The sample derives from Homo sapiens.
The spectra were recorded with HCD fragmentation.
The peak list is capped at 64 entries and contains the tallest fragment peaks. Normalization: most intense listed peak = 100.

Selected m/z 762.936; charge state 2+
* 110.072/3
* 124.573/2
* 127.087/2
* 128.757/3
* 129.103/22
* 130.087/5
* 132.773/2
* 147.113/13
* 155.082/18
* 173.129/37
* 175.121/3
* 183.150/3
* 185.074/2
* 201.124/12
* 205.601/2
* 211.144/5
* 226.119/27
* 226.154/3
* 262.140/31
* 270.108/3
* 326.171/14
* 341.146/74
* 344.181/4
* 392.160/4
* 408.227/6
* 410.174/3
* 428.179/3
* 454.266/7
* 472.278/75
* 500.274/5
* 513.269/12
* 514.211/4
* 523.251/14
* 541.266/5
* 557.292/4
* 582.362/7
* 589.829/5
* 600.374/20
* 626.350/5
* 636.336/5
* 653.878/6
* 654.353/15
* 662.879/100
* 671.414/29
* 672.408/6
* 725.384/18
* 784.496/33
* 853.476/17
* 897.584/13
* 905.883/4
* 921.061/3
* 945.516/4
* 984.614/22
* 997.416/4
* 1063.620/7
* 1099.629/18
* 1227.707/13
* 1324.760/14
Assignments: y1 147.113, y2 262.140, y4 472.278, y5 600.374, y6 671.414, y7 784.496, y8 897.584, y9 984.614, y10 1099.629, y12 1227.707, y13 1324.760, y13^2+ 662.879, b2 201.124, b6 541.266, y1-H2O 129.103, y1-NH3 130.087, y4-H2O 454.266, y5-H2O 582.362, y13-H2O^2+ 653.878, y13-NH3^2+ 654.353, b5-H2O 408.227, b6-H2O 523.251, a2 173.129, a6 513.269, int PG-CO 127.087, int PG 155.082, int LP-CO 183.150, int LP 211.144, int PGA 226.119, int KP 226.154, int PID 326.171, int PGAD 341.146, int PGADS 428.179
Proposed sequence: SLPGADSLLAKPIDK
Reliability: almost certain, 99%
Elemental formula: C68H117N17O22; Monoisotopic mass: 1523.8559 Da; Explained intensity: 85%; Organism: Homo sapiens; Neutral mass: 1523.857 Da; Order taken from the database: S1-L2, G4-A5, P12-I13